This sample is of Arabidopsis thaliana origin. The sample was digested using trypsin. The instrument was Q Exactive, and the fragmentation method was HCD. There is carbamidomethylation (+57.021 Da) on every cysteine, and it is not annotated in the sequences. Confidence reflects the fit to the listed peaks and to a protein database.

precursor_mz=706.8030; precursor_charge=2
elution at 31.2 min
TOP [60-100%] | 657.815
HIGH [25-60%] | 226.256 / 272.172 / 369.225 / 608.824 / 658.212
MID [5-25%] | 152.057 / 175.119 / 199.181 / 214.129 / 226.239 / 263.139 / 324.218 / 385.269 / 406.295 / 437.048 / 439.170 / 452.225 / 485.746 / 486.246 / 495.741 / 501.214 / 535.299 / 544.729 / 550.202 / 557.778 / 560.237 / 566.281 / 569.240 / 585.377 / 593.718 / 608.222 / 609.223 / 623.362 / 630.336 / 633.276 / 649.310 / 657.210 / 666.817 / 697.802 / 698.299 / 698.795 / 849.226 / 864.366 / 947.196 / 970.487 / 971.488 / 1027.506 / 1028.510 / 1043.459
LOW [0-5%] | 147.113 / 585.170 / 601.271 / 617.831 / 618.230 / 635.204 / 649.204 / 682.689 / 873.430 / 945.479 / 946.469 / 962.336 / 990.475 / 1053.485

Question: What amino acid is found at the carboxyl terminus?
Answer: Arginine (R).

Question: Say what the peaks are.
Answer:
m/z 175.119: y_1
m/z 199.181: a_2
m/z 272.172: y_2
m/z 439.170: y_3
m/z 501.214: y_8-H3PO4++
m/z 544.729: y_9-H3PO4++
m/z 550.202: y_8++
m/z 593.718: y_9++
m/z 601.271: y_10-H3PO4++
m/z 657.815: parent-H3PO4++
m/z 697.802: parent-H2O++
m/z 698.299: parent-H2O++ iso1
m/z 698.795: parent-H2O++ iso2
m/z 864.366: y_7-H3PO4
m/z 962.336: y_7
m/z 1043.459: b_9-H3PO4

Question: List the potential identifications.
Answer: ILSHS[+79.9663]QEVS[+79.9663]PR
ID confidence: 0.99
Alternatives: none

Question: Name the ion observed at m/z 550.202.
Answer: That peak, m/z 550.202, is y_8++: the last 8 residues (HSQEVSPR), charge 2+.

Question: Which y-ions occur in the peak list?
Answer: y1, y2, y3, y7, y8 and y9.

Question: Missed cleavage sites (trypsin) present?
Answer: Missed sites: 0.

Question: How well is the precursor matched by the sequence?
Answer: The calculated value is m/z 706.8022, and the resulting error is +1.2 ppm.